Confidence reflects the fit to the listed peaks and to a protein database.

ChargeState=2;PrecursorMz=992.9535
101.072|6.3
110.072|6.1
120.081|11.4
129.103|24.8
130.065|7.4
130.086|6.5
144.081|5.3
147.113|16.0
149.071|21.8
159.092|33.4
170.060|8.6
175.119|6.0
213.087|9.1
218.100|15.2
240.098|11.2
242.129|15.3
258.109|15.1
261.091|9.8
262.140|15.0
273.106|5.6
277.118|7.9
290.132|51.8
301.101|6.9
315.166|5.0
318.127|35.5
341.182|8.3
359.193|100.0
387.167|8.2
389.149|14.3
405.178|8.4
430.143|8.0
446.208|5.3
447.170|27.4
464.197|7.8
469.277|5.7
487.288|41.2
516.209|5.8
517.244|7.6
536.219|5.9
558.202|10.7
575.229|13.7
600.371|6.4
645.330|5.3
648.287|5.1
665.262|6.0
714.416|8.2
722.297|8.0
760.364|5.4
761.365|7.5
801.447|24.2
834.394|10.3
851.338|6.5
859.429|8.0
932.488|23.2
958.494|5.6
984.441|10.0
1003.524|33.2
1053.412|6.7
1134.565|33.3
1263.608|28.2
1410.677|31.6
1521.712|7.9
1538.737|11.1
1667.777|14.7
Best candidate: WMEQFEMAMSNIKPDK
Posterior probability: 99%
Other candidates: n/a
Molecular formula: C87H133N21O26S3
Theoretical neutral mass: 1983.8893 Da
Mass error: +1.6 ppm
Matched intensity: 83%
Bond coverage: 14 of 15
Source protein: Guanine nucleotide exchange factor VAV2 (VAV2, P52735)
Species: Homo sapiens
Observed mass: 1983.892 Da
Order taken from the database: W1-M2
Ions assigned: y1 (147.11) | y2 (262.14) | y3 (359.19) | y4 (487.29) | y5 (600.37) | y6 (714.42) | y7 (801.45) | y8 (932.49) | y9 (1003.52) | y10 (1134.57) | y11 (1263.61) | y12 (1410.68) | y13 (1538.74) | y14 (1667.78) | y14(2+) (834.39) | b2 (318.13) | b3 (447.17) | b4 (575.23) | b5 (722.30) | b6 (851.34) | b8 (1053.41) | y1-18 (129.10) | y1-17 (130.09) | y3-18 (341.18) | y4-18 (469.28) | y13-17 (1521.71) | y13-17(2+) (761.37) | b4-17 (558.20) | a2 (290.13) | p-17(2+) (984.44) | int(PD) (213.09) | int(EQ-18) (240.10) | int(EQ) (258.11) | int(ME) (261.09) | int(FE) (277.12) | int(SNI) (315.17) | int(EQF-18) (387.17) | int(MEQ) (389.15) | int(EQF) (405.18) | int(MSNI) (446.21) | int(MEQF) (536.22) | Q immonium (101.07) | F immonium (120.08) | W immonium (159.09)

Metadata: Organism(s): Homo sapiens. Recorded for this sample: material: kidney tissue; method: LC-MS/MS, Q Exactive HF. Proteolytic enzyme: trypsin. Peptides were fragmented with HCD.